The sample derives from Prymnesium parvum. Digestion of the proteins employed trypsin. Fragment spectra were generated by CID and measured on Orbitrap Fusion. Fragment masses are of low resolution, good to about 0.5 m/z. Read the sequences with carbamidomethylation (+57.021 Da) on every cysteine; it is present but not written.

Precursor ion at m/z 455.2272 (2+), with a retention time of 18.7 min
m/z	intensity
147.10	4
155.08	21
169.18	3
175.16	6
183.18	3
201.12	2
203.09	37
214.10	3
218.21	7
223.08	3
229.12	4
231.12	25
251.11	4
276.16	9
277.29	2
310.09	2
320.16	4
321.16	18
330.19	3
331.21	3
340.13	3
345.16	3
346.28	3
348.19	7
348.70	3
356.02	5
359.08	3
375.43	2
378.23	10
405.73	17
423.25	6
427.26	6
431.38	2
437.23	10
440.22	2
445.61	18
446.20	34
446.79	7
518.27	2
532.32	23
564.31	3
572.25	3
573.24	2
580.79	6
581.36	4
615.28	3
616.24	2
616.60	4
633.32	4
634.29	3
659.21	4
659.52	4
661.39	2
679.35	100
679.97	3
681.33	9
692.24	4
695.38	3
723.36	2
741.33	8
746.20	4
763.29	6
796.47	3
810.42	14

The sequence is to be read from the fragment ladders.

The 2+ precursor ion, m/z 455.2272, has neutral mass 908.440 Da.

y series, C-terminal end first, starting from the mass of water plus a proton (19.018):
y1 147.10: +128.08 = K/Q
y2 218.21: +71.11 = A
y(n) 532.32: +314.11 = perhaps K/Q + W (order unknown)
y(n) 679.35: +147.03 = a gap consistent with F, or M(+15.99)
y(n) 810.42: +131.07 = M
Between the last y ion and the whole peptide (MH+): 99.03 = V

Reading from the N-terminal end, the b series starts at a proton (1.007):
b2 231.12: +230.11 = perhaps D + D, or E + T, or M + V (order unknown)
b3 378.23: +147.11 = a gap consistent with F, or M(+15.99)
b(n) 692.24: +314.01 = perhaps K/Q + W (order unknown)
b(n) 763.29: +71.05 = A
The whole peptide (MH+ - H2O) lies 128.15 above the last b ion, matching K/Q

Combined: VM<147.11><314.01>A(K/Q). These steps give only the mass of each gap.

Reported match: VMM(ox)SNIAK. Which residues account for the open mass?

147.11: M(ox), 147.035 by calculation
314.01: SNI, 314.159 by calculation
The peptide's calculated mass is 908.446 Da.

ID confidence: 0.99
Peak identities:
- 147.10: y1+ +K
- 218.21: y2+ +A
- 532.32: y5+ +SNI
- 679.35: y6+ +M(ox)
- 810.42: y7+ +M
- 405.73: y7++
- 231.12: b2+ +VM
- 378.23: b3+ +M(ox)
- 692.24: b6+ +SNI
- 763.29: b7+ +A
- 201.12: y2-NH3+
- 661.39: y6-H2O+
- 203.09: a2+
- 437.23: a4+
- 446.20: prec-H2O++